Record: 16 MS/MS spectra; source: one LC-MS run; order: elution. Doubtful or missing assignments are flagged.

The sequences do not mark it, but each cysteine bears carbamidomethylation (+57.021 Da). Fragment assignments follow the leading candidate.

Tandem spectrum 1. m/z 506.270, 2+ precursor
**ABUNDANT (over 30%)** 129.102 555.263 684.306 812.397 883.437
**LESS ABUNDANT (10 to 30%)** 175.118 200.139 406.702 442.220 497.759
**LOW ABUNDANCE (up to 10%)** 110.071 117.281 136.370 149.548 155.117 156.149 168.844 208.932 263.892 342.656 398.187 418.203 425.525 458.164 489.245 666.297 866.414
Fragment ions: 175.118 (y1 +R), 418.203 (y3 +NE), 555.263 (y4 +H), 684.306 (y5 +E), 342.656 (y5²⁺), 812.397 (y6 +K), 406.702 (y6²⁺), 883.437 (y7 +A), 442.220 (y7²⁺), 200.139 (b2 +KA), 666.297 (y5-H2O), 398.187 (y6-NH3²⁺), 866.414 (y7-NH3), 497.759 (precursor-NH3²⁺), 110.071 (imm H)
Likeliest peptide: KAKEHNER
Probability correct: 99%
Mods: none
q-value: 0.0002
Source protein: Peptidyl-prolyl cis-trans isomerase FKBP5 (FKBP5, Q13451)
Position in protein: 397-404
Observed mass: 1010.525 Da

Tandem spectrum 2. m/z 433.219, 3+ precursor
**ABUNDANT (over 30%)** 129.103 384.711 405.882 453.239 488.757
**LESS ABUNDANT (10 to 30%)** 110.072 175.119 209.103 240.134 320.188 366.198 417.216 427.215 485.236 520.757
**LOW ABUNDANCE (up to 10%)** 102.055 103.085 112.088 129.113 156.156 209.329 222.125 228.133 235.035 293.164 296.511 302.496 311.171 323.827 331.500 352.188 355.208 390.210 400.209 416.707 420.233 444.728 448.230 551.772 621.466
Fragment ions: 175.119 (y1 +R), 352.188 (y6²⁺), 416.707 (y7²⁺ +E), 485.236 (y8²⁺ +H), 323.827 (y8³⁺), 520.757 (y9²⁺ +A), 488.757 (b9²⁺), 355.208 (y3-CH4SO), 320.188 (y6-CH4SO²⁺), 384.711 (y7-CH4SO²⁺), 453.239 (y8-CH4SO²⁺), 240.134 (b2-H2O), 311.171 (b3-H2O), 448.230 (b4-H2O), 102.055 (a1), 427.215 (precursor-H2O³⁺), 110.072 (imm H), 112.088 (imm R-NH3), 129.113 (imm R)
Likeliest peptide: EKAHEGARPM(ox)R
Probability correct: 99%
Mods: oxidation on M10
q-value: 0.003
Observed mass: 1296.635 Da

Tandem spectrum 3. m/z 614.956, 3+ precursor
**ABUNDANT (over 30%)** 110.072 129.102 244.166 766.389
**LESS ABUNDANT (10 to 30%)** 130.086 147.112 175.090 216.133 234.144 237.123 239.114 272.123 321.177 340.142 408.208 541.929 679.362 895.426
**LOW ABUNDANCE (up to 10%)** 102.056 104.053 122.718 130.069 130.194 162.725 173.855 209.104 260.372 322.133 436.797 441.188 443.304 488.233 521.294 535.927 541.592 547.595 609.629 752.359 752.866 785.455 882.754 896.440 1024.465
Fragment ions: 147.112 (y1 +K), 234.144 (y2 +S), 321.177 (y3 +S), 408.208 (y4 +S), 521.294 (y5 +L), 679.362 (y7 +GT), 766.389 (y8 +S), 895.426 (y9 +E), 1024.465 (y10 +E), 752.359 (y14²⁺), 547.595 (y15³⁺ +H), 340.142 (b3 +MAH), 441.188 (b4 +T), 129.102 (y1-H2O), 130.086 (y1-NH3), 216.133 (y2-H2O), 322.133 (b3-H2O), 175.090 (a2), 209.104 (AH internal), 239.114 (HT internal), 102.056 (imm E), 104.053 (imm M), 110.072 (imm H), 752.866 (y14²⁺+i)
Likeliest peptide: MAHTYSKEESGTLSSSK
Probability correct: 99%
Mods: none
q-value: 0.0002
Source protein: Ankyrin repeat and SAM domain-containing protein 4B (ANKS4B, Q8N8V4)
Position in protein: 161-177
Observed mass: 1841.846 Da

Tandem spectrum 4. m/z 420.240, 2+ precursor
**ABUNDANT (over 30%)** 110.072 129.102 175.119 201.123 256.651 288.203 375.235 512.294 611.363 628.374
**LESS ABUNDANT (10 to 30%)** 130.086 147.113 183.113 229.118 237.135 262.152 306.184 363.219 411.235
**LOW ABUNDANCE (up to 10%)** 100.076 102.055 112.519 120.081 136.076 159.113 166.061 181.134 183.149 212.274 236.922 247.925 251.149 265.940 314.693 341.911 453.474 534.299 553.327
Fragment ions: 175.119 (y1 +R), 262.152 (y2 +S), 375.235 (y3 +L), 512.294 (y4 +H), 256.651 (y4²⁺), 611.363 (y5 +V), 306.184 (y5²⁺), 229.118 (b2 +EV), 102.055 (a1), 201.123 (a2), 411.235 (precursor-H2O²⁺), 237.135 (VH internal), 251.149 (HL internal), 110.072 (imm H)
Likeliest peptide: EVVHLSR
Probability correct: 98%
Mods: none
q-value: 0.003
Source protein: Threonine synthase-like 2 (THNSL2, Q86YJ6)
Position in protein: 88-94
Observed mass: 838.465 Da

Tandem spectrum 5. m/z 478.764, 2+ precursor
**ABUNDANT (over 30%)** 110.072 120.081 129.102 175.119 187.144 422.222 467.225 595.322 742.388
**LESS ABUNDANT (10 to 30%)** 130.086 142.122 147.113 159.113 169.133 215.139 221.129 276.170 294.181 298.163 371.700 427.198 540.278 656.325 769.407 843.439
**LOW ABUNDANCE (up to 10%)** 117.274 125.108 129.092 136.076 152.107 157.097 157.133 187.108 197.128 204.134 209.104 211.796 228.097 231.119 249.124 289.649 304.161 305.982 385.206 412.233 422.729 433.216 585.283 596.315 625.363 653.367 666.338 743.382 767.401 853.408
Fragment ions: 175.119 (y1 +R), 304.161 (y2 +E), 467.225 (y3 +Y), 595.322 (y4 +K), 298.163 (y4²⁺), 742.388 (y5 +F), 371.700 (y5²⁺), 843.439 (y6 +T), 422.222 (y6²⁺), 215.139 (b2 +LT), 653.367 (b5 +FKY), 289.649 (y4-NH3²⁺), 197.128 (b2-H2O), 187.144 (a2), 221.129 (TF-CO internal), 249.124 (TF internal), 276.170 (FK internal), 540.278 (TFKY internal), 120.081 (imm F), 136.076 (imm Y)
Likeliest peptide: LTFKYER
Probability correct: 99%
Mods: none
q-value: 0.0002
Observed mass: 955.513 Da

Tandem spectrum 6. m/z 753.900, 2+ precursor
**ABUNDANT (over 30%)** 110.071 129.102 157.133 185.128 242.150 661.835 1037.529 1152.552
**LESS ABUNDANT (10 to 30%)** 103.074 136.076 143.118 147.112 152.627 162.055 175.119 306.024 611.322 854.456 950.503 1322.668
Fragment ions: 175.119 (y1 +R), 950.503 (y8), 1037.529 (y9 +S), 1152.552 (y10 +D), 1322.668 (y12 +GL), 661.835 (y12²⁺), 185.128 (b2 +AL), 242.150 (b3 +G), 157.133 (a2), 136.076 (imm Y)
Likeliest peptide: ALGLDSANEKGLYR
Probability correct: 90%
Mods: none
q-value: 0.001
Source protein: Peptidyl-prolyl cis-trans isomerase FKBP5 (FKBP5, Q13451)
Position in protein: 343-356
Observed mass: 1505.785 Da

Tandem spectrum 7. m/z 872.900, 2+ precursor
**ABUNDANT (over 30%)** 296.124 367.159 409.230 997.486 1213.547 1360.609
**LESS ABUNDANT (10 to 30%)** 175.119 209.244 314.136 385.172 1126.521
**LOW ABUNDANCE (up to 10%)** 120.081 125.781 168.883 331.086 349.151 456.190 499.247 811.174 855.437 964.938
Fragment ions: 175.119 (y1 +R), 409.230 (y3 +PH), 997.486 (y8), 499.247 (y8²⁺), 1126.521 (y9 +E), 1213.547 (y10 +S), 1360.609 (y11 +F), 314.136 (b3 +DPT), 385.172 (b4 +A), 296.124 (b3-H2O), 367.159 (b4-H2O), 120.081 (imm F)
Likeliest peptide: DPTAFSEPESFQPHR
Probability correct: 99%
Mods: none
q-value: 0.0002
Source protein: Sterol 26-hydroxylase, mitochondrial (CYP27A1, Q02318)
Position in protein: 434-448
Observed mass: 1743.785 Da

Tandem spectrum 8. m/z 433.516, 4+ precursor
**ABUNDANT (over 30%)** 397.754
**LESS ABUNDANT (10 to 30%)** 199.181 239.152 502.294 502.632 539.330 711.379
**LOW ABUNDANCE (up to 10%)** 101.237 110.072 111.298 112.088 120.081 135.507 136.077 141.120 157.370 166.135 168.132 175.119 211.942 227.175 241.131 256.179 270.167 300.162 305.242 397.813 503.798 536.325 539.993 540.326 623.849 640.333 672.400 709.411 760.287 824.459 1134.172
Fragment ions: 175.119 (y1 +R), 539.330 (y5), 270.167 (y5²⁺), 397.754 (y7²⁺ +VR), 503.798 (y9²⁺ +PD), 502.294 (y14³⁺), 539.993 (y15³⁺ +L), 227.175 (b2 +LL), 623.849 (y11-NH3²⁺), 199.181 (a2), 256.179 (VR internal), 112.088 (imm R-NH3), 502.632 (y14³⁺+i)
Likeliest peptide: LLAGLTRPDVRPPLGR
Probability correct: 90%
Mods: none
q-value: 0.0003
Source protein: Selenide, water dikinase 2 (SEPHS2, Q99611)
Position in protein: 72-87
Observed mass: 1730.035 Da

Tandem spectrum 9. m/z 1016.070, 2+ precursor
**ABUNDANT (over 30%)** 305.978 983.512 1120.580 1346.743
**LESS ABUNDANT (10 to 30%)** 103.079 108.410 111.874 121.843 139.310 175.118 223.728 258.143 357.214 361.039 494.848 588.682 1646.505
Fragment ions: 175.118 (y1 +R), 983.512 (y9), 1120.580 (y10 +H), 1346.743 (y12 +IL), 258.143 (b3 +SAV), 357.214 (b4 +V)
Likeliest peptide: SAVVAASVILHSQPLSPAQR
Probability correct: 90%
Mods: none
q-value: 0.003
Source protein: UDP-glucuronosyltransferase 3A1 (UGT3A1, Q6NUS8)
Position in protein: 435-454
Observed mass: 2030.125 Da

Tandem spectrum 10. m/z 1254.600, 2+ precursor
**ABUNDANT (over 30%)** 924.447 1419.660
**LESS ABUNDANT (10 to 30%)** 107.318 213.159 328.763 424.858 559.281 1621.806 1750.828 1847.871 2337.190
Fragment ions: 559.281 (y5), 1419.660 (y13), 1750.828 (y16 +PYA), 1847.871 (y17 +P), 924.447 (y17²⁺), 213.159 (b2 +VL)
Likeliest peptide: VLMEMGPPYAGQQELASFHSTSK
Probability correct: 60%
Observed mass: 2507.185 Da

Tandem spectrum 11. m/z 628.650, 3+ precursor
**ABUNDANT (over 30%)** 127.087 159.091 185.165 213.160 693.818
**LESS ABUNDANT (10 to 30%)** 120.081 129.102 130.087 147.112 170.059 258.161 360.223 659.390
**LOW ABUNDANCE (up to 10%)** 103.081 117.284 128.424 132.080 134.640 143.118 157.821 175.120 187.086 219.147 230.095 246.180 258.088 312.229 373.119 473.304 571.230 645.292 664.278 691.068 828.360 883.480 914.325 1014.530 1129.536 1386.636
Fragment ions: 147.112 (y1 +K), 246.180 (y2 +V), 360.223 (y3 +N), 473.304 (y4 +L), 659.390 (y5 +W), 883.480 (y7 +SH), 1014.530 (y8 +M), 1129.536 (y9 +D), 645.292 (y10²⁺ +C), 1386.636 (y11 +P), 693.818 (y11²⁺), 213.160 (b2 +VL), 312.229 (b3 +V), 129.102 (y1-H2O), 130.087 (y1-NH3), 185.165 (a2), 373.119 (PCD internal), 159.091 (imm W)
Likeliest peptide: VLVWPCDMSHWLNVK
Probability correct: 99%
Mods: only the fixed ones
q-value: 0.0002
Source protein: UDP-glucuronosyltransferase 2A3 (UGT2A3, Q6UWM9)
Position in protein: 26-40
Observed mass: 1882.928 Da

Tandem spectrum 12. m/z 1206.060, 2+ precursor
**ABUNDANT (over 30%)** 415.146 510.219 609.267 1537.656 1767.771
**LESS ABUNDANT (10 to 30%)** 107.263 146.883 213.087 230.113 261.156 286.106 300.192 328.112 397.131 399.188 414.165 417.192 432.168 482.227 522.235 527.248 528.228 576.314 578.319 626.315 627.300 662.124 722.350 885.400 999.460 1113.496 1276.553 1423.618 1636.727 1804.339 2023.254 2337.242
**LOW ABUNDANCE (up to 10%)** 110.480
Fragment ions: 261.156 (y2 +NK), 522.235 (y4 +CT), 609.267 (y5 +S), 722.350 (y6 +I), 885.400 (y7 +Y), 999.460 (y8 +N), 1113.496 (y9 +N), 1276.553 (y10 +Y), 1423.618 (y11 +F), 1537.656 (y12 +N), 1636.727 (y13 +V), 1767.771 (y14 +M), 230.113 (b2 +QT), 432.168 (b4 +DS), 213.087 (b2-NH3), 328.112 (b3-NH3), 414.165 (b4-H2O), 415.146 (b4-NH3), 527.248 (b5-H2O), 528.228 (b5-NH3), 626.315 (b6-H2O), 627.300 (b6-NH3), 300.192 (SLV internal)
Likeliest peptide: QTDSLVMVNFYNNYISCTNK
Probability correct: 99%
Mods: only the fixed ones
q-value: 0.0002
Source protein: Dipeptidase 1 (DPEP1, P16444)
Position in protein: 258-277
Observed mass: 2410.105 Da

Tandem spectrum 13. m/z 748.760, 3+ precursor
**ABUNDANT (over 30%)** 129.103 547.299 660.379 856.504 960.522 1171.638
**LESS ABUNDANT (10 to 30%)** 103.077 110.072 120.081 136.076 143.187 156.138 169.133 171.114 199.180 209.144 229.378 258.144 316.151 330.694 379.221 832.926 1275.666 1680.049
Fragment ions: 960.522 (y8), 1275.666 (y11 +SDI), 547.299 (b4), 660.379 (b5 +I), 330.694 (b5²⁺), 379.221 (b6²⁺ +P), 856.504 (b7 +V), 1171.638 (b10 +LSD), 129.103 (y1-H2O), 258.144 (y2-H2O), 316.151 (LSD internal), 136.076 (imm Y)
Likeliest peptide: RYNIIPVLSDILQESVKEK
Probability correct: 90%
Mods: none
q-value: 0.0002
Source protein: V-type proton ATPase subunit H (ATP6V1H, Q9UI12)
Position in protein: 262-280
Observed mass: 2243.258 Da

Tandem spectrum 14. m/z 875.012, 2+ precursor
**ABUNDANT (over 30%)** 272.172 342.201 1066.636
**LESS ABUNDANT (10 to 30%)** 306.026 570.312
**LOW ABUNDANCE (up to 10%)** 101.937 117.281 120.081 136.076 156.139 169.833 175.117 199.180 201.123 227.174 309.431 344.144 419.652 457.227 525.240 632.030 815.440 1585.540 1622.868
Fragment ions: 175.117 (y1 +R), 272.172 (y2 +P), 1066.636 (y10), 227.174 (b2 +IL), 342.201 (b3 +D), 570.312 (b5 +ID), 199.180 (a2), 201.123 (LS internal), 344.144 (DID internal), 457.227 (LDID internal)
Likeliest peptide: ILDIDIPLSVGILDPR
Probability correct: 90%
Mods: none
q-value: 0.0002
Source protein: Transcription factor CP2-like protein 1 (TFCP2L1, Q9NZI6)
Position in protein: 129-144
Observed mass: 1748.009 Da

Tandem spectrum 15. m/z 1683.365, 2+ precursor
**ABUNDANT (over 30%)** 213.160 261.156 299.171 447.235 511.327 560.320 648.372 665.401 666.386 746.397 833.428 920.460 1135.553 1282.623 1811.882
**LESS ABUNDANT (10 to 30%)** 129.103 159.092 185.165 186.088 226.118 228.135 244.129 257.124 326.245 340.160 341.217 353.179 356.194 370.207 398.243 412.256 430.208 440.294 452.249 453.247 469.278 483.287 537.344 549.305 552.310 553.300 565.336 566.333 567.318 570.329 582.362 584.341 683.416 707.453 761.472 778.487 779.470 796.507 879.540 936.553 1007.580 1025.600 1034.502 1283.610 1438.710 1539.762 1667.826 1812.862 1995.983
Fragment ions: 261.156 (y2 +NK), 447.235 (y3 +W), 560.320 (y4 +L), 746.397 (y5 +W), 833.428 (y6 +S), 920.460 (y7 +S), 1034.502 (y8 +N), 1135.553 (y9 +T), 1282.623 (y10 +F), 1438.710 (y12 +GV), 1539.762 (y13 +T), 1667.826 (y15 +GA), 1811.882 (y17 +GS), 1995.983 (y19 +AL), 213.160 (b2 +VI), 326.245 (b3 +L), 440.294 (b4 +N), 511.327 (b5 +A), 582.362 (b6 +A), 683.416 (b7 +T), 796.507 (b8 +L), 1025.600 (b11 +TGA), 129.103 (y1-H2O), 244.129 (y2-NH3), 430.208 (y3-NH3), 565.336 (b6-NH3), 665.401 (b7-H2O), 666.386 (b7-NH3), 778.487 (b8-H2O), 779.470 (b8-NH3), 879.540 (b9-H2O), 936.553 (b10-H2O), 1007.580 (b11-H2O), 185.165 (a2), 186.088 (NA internal), 228.135 (LN internal), 257.124 (NAA internal), 299.171 (LNA internal), 341.217 (ILN internal), 370.207 (LNAA internal), 412.256 (ILNA internal), 159.092 (imm W)
Likeliest peptide: VILNAATLTGAMDVALGSGATGVFTNSSWLWNK
Probability correct: 99%
Mods: none
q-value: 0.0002
Source protein: Cytosol aminopeptidase (LAP3, P28838)
Position in protein: 385-417
Observed mass: 3364.715 Da

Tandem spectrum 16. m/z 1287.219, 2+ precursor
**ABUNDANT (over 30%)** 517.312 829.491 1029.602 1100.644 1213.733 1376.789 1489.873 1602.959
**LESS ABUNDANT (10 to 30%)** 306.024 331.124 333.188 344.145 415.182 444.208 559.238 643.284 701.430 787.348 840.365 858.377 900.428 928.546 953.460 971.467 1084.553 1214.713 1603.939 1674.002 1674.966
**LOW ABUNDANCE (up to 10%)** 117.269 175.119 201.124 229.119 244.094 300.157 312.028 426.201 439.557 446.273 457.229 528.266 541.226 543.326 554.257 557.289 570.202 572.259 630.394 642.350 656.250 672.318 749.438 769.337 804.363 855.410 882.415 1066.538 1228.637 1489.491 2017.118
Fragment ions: 175.119 (y1 +R), 333.188 (y3 +GT), 446.273 (y4 +L), 517.312 (y5 +A), 630.394 (y6 +I), 701.430 (y7 +A), 829.491 (y8 +Q), 928.546 (y9 +V), 1029.602 (y10 +T), 1100.644 (y11 +A), 1213.733 (y12 +L), 1376.789 (y13 +Y), 1489.873 (y14 +L), 1602.959 (y15 +I), 1674.002 (y16 +A), 2017.118 (y19 +DDL), 201.124 (b2 +LS), 444.208 (b4 +QD), 557.289 (b5 +L), 672.318 (b6 +D), 787.348 (b7 +D), 900.428 (b8 +L), 971.467 (b9 +A), 1084.553 (b10 +I), 426.201 (b4-H2O), 769.337 (b7-H2O), 882.415 (b8-H2O), 953.460 (b9-H2O), 1066.538 (b10-H2O), 229.119 (DL internal), 244.094 (QD internal), 300.157 (DLA internal), 331.124 (SQD internal), 344.145 (DLD internal), 415.182 (DDLA internal), 457.229 (LDDL internal)
Likeliest peptide: LSQDLDDLAILYLATVQAIALGTR
Probability correct: 99%
Mods: none
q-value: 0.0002
Source protein: FGGY carbohydrate kinase domain-containing protein (FGGY, Q96C11)
Position in protein: 413-436
Observed mass: 2572.423 Da

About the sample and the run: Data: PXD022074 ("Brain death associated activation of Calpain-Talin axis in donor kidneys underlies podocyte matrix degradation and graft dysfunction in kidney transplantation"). Source species: Homo sapiens. Sample conditions: run type: fraction series; material: kidney cortex biopsy, pooled; fraction: gel slice 13. The protease used was trypsin. Mass spectrometer: Q Exactive HF.